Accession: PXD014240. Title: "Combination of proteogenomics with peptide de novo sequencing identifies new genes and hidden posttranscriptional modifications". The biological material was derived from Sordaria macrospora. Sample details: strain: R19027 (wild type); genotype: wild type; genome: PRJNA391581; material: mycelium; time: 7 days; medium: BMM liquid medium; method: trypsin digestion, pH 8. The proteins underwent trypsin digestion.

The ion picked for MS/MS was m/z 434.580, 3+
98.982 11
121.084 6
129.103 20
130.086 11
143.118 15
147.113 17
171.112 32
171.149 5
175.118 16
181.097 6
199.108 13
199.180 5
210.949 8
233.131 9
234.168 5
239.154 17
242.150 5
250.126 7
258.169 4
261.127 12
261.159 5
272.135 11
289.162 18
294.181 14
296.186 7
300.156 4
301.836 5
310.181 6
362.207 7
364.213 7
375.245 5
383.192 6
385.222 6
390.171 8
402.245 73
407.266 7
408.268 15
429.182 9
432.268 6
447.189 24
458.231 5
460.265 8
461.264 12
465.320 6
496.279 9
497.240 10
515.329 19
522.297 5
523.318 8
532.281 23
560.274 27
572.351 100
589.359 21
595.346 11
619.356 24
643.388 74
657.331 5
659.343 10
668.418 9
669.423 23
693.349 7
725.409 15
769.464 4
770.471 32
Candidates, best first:
- M[+15.9949]LEGLVAGLLNR (99%)
Modified residues: oxidation on M1 | Elemental formula: C56H100N16O17S | Theoretical neutral mass: 1300.7173 Da | Explained intensity: 56% | Bond coverage: 10 of 11 | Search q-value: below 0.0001 | Precursor neutral mass: 1300.718 Da | Order not fixed by the main ion series: M1-L2
Identified fragments:
y1 175.118
y2 289.162
y3 402.245
y4 515.329
y4 2+ 258.169
y5 572.351
y6 643.388
b2 261.127
b3 390.171
b4 447.189
b5 560.274
b6 659.343
y2-NH3 272.135
y3-NH3 385.222
b4-CH4SO 383.192
b4-H2O 429.182
b5-CH4SO 496.279
b6-CH4SO 595.346
a2 233.131
a5 532.281
internal GL-CO 143.118
internal GL 171.112
internal AGL 242.150
internal LEG 300.156